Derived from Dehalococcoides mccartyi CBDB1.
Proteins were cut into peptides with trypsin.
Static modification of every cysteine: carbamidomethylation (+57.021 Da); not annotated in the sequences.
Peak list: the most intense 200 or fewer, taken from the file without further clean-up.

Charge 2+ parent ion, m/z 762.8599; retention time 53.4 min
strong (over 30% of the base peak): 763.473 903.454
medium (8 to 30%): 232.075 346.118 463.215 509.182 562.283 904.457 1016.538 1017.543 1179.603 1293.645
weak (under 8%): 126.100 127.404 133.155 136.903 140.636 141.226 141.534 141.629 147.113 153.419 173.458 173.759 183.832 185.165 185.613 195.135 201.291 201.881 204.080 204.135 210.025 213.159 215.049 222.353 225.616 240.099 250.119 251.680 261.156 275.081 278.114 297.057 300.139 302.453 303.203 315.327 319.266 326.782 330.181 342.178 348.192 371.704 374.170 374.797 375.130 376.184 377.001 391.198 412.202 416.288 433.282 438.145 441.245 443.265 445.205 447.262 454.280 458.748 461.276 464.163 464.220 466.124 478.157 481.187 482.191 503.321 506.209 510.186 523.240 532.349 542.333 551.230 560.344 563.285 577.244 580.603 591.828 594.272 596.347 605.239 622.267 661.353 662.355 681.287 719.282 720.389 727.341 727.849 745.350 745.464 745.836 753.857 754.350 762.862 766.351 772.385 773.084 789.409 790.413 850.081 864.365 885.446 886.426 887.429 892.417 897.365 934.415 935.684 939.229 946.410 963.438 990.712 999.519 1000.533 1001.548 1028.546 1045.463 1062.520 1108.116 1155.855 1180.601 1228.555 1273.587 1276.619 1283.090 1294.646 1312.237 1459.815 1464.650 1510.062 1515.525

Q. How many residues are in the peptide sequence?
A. It has 14 residues.

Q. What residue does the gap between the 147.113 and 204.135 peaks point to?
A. Difference 57.022, in line with glycine (G) (residue mass 57.021).

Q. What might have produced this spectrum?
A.
- ACNYINQVVSDGGK: 99%

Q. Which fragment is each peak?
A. 147.11 [y1], 204.14 [y2], 261.16 [y3], 376.18 [y4], 463.22 [y5], 562.28 [y6], 661.35 [y7], 789.41 [y8], 903.45 [y9], 1016.54 [y10], 1179.60 [y11], 1293.65 [y12], 727.34 [y13²⁺], 232.08 [b2], 346.12 [b3], 509.18 [b4], 622.27 [b5], 864.37 [b7], 963.44 [b8], 445.21 [y5-H2O], 772.39 [y8-NH3], 885.45 [y9-H2O], 886.43 [y9-NH3], 999.52 [y10-NH3], 1276.62 [y12-NH3], 605.24 [b5-NH3], 719.28 [b6-NH3], 946.41 [b8-NH3], 204.08 [a2], 481.19 [a4], 594.27 [a5], 753.86 [precursor-H2O²⁺], 754.35 [precursor-NH3²⁺], 762.86 [precursor²⁺], 250.12 [internal-NY-CO], 275.08 [internal-CN], 278.11 [internal-NY], 342.18 [internal-NQV], 391.20 [internal-NYI], 438.15 [internal-CNY], 441.25 [internal-NQVV], 551.23 [internal-CNYI], 464.22 [y5 isotope], 482.19 [a4 isotope], 510.19 [b4 isotope], 563.29 [y6 isotope], 662.36 [y7 isotope], 727.85 [y13²⁺ isotope], 790.41 [y8 isotope], 887.43 [y9-NH3 isotope], 904.46 [y9 isotope], 1017.54 [y10 isotope], 1180.60 [y11 isotope], 1294.65 [y12 isotope]